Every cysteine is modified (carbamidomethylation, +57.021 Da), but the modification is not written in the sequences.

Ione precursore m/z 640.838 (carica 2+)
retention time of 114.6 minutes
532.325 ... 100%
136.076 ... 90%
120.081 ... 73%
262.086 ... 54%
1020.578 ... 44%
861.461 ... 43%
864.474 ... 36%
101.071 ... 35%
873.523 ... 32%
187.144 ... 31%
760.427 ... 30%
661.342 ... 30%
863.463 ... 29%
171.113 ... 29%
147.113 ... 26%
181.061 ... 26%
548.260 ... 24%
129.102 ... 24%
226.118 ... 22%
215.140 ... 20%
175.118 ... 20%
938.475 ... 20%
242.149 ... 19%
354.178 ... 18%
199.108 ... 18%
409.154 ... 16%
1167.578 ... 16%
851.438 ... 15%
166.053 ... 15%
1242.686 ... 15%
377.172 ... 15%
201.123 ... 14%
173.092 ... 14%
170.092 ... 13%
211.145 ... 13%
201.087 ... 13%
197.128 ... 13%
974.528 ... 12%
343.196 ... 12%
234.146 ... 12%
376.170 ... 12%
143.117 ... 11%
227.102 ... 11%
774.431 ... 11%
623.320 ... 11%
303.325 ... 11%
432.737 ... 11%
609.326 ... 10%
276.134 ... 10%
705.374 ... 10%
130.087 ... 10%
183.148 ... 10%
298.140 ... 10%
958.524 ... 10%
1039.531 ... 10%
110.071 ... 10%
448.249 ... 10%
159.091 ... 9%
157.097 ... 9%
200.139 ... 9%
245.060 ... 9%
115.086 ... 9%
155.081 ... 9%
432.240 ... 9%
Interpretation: IGATSIEDFISK
How sure: confident
Modified residues: none
Molecular formula: C57H93N13O20
Theoretical neutral mass: 1279.6660 Da
Explained intensity: 21%
Bond coverage: 8 of 11
Termini: one end was not made by the enzyme
Order not fixed by the main ion series: I6-E7, D8-I10
Ion assignments: 147.113 [y1] | 234.146 [y2] | 609.326 [y5] | 851.438 [y7] | 938.475 [y8] | 1039.531 [y9] | 1167.578 [y11] | 171.113 [b2] | 242.149 [b3] | 343.196 [b4] | 129.102 [y1-H2O] | 130.087 [y1-NH3] | 143.117 [a2] | 120.081 [immonium F]

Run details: The digesting enzyme was trypsin. The spectra were recorded with HCD fragmentation.